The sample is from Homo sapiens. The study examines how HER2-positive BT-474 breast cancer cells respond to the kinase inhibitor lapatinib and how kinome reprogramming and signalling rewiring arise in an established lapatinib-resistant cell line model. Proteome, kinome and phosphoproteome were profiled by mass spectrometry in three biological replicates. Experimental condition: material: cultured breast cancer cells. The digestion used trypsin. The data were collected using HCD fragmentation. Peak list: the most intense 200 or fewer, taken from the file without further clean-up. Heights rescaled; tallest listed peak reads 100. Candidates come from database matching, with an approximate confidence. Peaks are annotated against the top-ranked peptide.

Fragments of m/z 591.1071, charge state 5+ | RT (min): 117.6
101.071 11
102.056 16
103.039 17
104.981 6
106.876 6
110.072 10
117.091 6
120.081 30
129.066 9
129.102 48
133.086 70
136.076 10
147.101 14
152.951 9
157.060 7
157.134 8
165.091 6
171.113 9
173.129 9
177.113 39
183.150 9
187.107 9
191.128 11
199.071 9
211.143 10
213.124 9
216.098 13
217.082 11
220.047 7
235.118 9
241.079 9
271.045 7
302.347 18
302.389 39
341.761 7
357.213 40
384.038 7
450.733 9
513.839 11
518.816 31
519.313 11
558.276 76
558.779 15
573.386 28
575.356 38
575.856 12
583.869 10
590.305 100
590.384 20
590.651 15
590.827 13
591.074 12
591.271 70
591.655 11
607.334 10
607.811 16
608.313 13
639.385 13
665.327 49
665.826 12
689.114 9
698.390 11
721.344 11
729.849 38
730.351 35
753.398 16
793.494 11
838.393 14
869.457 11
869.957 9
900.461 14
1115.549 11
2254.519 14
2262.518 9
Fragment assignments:
753.398  y6
900.461  y7 +F
450.733  y7(2+)
1115.549  y9 +SQ
558.276  y9(2+)
607.811  y10(2+) +V
665.327  y11(2+) +D
729.849  y12(2+) +E
357.213  b3 +KVE
698.390  b6 +PPF
518.816  b9(2+) +KPL
575.356  b10(2+) +L
639.385  b11(2+) +Q
869.457  b15(2+)
211.143  b2-17
187.107  int. VS
199.071  int. SE-18
216.098  int. QS
217.082  int. SE
101.071  Q immonium
102.056  E immonium
120.081  F immonium
519.313  b9(2+)+i
558.779  y9(2+)+i
575.856  b10(2+)+i
608.313  y10(2+)+i
665.826  y11(2+)+i
730.351  y12(2+)+i
869.957  b15(2+)+i
Suggested sequence: KVEPPFKPLLQSEEDVSQFDSKFTR (strong)
Chemical formula: C134H207N33O42; Calculated monoisotopic mass: 2950.5076 Da; Precursor error: -2.9 ppm; Explained intensity: 43%; Cleavages seen: 11 of 24; Taxon: Homo sapiens; Observed mass: 2950.499 Da